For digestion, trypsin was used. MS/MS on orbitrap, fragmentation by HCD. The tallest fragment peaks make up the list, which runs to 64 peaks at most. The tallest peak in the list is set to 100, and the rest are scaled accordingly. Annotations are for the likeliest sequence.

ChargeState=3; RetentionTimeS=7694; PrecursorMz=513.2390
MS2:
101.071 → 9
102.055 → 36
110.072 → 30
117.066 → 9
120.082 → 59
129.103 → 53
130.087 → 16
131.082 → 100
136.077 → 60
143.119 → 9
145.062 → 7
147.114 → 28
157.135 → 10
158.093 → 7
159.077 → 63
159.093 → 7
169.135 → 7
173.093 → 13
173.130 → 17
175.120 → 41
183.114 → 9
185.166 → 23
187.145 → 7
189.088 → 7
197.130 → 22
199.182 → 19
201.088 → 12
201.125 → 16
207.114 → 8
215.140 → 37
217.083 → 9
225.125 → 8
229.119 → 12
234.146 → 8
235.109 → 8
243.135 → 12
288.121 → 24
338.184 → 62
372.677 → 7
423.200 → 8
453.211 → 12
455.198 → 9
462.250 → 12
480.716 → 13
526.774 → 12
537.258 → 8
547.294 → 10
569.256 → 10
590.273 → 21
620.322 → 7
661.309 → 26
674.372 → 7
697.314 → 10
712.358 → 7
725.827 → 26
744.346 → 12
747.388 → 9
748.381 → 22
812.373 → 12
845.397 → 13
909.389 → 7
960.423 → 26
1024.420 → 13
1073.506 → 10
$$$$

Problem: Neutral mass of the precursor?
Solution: Applying (m/z − 1.00728) × 3 yields 1536.695 Da.

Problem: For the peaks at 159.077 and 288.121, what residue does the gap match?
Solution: The gap amounts to 129.044; the matching residue is glutamate (E) at residue mass 129.043.

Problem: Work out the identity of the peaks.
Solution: [(175.120, "y1 +R"), (338.184, "y2 +Y"), (453.211, "y3 +D"), (590.273, "y4 +H"), (661.309, "y5 +A"), (909.389, "y7 +TM[Oxidation]"), (455.198, "y7(2+)"), (1024.420, "y8 +D"), (569.256, "y9(2+) +L"), (159.077, "b2 +SA"), (288.121, "b3 +E"), (158.093, "y1-NH3"), (744.346, "y6-CH4SO"), (845.397, "y7-CH4SO"), (423.200, "y7-CH4SO(2+)"), (960.423, "y8-CH4SO"), (1073.506, "y9-CH4SO"), (537.258, "y9-CH4SO(2+)"), (712.358, "b7-H2O"), (131.082, "a2"), (173.093, "int AE-CO"), (189.088, "int DT-CO"), (201.088, "int AE"), (201.125, "int LD-CO"), (215.140, "int EL-CO"), (217.083, "int DT"), (225.125, "int EL-H2O"), (229.119, "int LD"), (243.135, "int EL"), (102.055, "Imm-E"), (110.072, "Imm-H"), (136.077, "Imm-Y")]

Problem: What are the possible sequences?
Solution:
  SAELLDTM[Oxidation]AHDYR	99%

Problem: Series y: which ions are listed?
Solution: y1, y2, y3, y4, y5, y7, y8 and y9.

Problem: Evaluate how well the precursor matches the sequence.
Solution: Error in ppm: +4.7 (calculated m/z 513.2366).